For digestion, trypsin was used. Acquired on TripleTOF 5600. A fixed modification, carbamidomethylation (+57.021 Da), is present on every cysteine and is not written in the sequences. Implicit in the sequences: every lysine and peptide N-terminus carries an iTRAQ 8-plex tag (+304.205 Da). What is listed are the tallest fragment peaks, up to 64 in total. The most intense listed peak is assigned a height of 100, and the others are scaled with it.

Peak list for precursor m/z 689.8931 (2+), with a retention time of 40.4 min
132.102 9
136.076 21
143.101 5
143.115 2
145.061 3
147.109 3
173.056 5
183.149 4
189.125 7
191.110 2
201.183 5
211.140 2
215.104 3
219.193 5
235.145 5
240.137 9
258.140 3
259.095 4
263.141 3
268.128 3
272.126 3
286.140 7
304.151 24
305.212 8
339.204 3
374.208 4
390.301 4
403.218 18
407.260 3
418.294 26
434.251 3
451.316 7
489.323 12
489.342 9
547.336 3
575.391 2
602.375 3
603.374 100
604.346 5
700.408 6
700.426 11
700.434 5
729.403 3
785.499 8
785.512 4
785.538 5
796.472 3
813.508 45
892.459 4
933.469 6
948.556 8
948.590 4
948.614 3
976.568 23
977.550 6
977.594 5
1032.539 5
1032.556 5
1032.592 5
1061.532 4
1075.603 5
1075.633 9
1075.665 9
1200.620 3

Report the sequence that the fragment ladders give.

The precursor sits at m/z 689.8931 with charge 2+, so the neutral mass is 1377.772 Da.

y series read C-terminus first; origin at water plus a proton (19.018):
y1 132.102: +113.084 = L/I
y2 189.125: +57.023 = G
y3 304.151: +115.026 = a mass that would fit D
y4 403.218: +99.067 = V
MH+ exceeds the last y ion by 975.56, corresponding to residues left unassigned

b series, N-terminal end first, starting from the mass of a proton (1.007):
b1 418.294: +417.287 = L/I with the terminal +304.21
b2 489.342: +71.048 = A
b3 603.374: +114.032 = N
b4 700.426: +97.052 = P
b5 813.508: +113.082 = L/I
b6 976.568: +163.060 = Y
b7 1075.633: +99.065 = V
How far from the last b ion to MH+ minus water? 285.14 = tentatively E + R, or V + W, order unknown

Reading, N- to C-terminus: LANPLYV<gap 115.026>GL (unresolved stretches are given as masses). Leu and Ile weigh the same, so both are written L.

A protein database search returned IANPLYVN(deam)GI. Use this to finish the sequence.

115.026 = N(deam) (calculated 115.027)
Peptide mass: 1377.781 Da (calculated).

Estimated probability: 0.99
Peak annotations: 603.374 b(3) | 813.508 b(5) | 418.294 b(1) | 304.151 y(3) | 976.568 b(6) | 136.076 immonium Y | 403.218 y(4) | 700.426 b(4) | 489.342 b(2) | 132.102 y(1) | 1075.633 b(7) | 305.212 whole tag | 286.140 y(3)-H2O | 189.125 y(2) | 173.056 internal N(deam)G | 374.208 internal PLY | 785.512 a(5) | 390.301 a(1) | 145.061 internal N(deam)G-CO | 796.472 b(5)-NH3 | 215.104 internal VN(deam) | 575.391 a(3)